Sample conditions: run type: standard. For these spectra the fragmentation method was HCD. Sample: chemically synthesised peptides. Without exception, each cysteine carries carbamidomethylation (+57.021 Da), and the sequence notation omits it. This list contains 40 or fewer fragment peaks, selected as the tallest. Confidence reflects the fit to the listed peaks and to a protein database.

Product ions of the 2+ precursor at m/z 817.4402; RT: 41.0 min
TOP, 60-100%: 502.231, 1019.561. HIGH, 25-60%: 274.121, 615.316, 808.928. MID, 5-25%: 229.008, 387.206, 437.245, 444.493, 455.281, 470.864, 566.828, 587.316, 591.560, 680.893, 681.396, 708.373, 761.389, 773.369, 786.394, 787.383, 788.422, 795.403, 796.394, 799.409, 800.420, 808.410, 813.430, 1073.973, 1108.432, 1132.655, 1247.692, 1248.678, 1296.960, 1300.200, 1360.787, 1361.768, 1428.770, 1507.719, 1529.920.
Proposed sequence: ICIDIPTIYQKNR
Confidence in the match: 0.99
Mods: only the fixed ones
Calculated mass: 1632.8658 Da
Matched intensity: 58%
Residues whose order the peaks leave open: I1-C2, P6-T7, Y9-R13
Labelled peaks:
274.121: b_2
387.206: b_3
502.231: b_4
566.828: y_9(2+)
615.316: b_5
680.893: y_11(2+)
681.396: y_11(2+) isotope
708.373: y_5
795.403: b_7-18
808.928: p-17(2+)
813.430: b_7
1019.561: y_8
1132.655: y_9
1247.692: y_10